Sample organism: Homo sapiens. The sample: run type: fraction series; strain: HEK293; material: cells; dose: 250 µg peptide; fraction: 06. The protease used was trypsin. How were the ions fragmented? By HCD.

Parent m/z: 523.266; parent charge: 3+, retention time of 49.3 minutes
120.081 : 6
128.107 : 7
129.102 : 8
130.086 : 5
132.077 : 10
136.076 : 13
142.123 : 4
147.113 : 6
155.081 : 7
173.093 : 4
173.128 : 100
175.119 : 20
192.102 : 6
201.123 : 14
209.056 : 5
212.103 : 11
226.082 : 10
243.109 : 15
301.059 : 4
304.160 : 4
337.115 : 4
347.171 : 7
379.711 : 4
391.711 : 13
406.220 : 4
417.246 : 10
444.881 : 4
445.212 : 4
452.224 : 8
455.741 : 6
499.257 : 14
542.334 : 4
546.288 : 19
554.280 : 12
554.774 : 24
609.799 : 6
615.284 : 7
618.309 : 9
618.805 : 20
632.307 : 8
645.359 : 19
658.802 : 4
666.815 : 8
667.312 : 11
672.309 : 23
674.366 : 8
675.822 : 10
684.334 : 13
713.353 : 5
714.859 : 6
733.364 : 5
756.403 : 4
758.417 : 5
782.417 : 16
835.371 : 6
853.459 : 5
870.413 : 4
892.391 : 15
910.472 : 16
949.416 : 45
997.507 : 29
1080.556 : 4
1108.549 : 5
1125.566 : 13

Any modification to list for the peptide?
Yes. Mods: deamidation on Q13.

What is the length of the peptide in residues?
It has 14 residues.

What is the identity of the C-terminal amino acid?
It is arginine (R).

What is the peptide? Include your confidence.
SINQQSGAHVELQ(deam)R
ID confidence: 99%

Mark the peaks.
{"a_2": 173.128, "y_1": 175.119, "b_2": 201.123, "int NQ": 243.109, "y_2": 304.160, "y_6 2+": 391.711, "y_3": 417.246, "y_8 2+": 455.741, "y_9 2+": 499.257, "y_4": 546.288, "y_10-H2O 2+": 554.280, "y_10-NH3 2+": 554.774, "y_11-H2O 2+": 618.309, "y_11-NH3 2+": 618.805, "y_5": 645.359, "y_12-NH3 2+": 675.822, "y_12 2+": 684.334, "y_6": 782.417, "y_7": 853.459, "y_8": 910.472, "y_9": 997.507, "y_10": 1125.566}

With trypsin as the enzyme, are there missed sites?
No missed sites.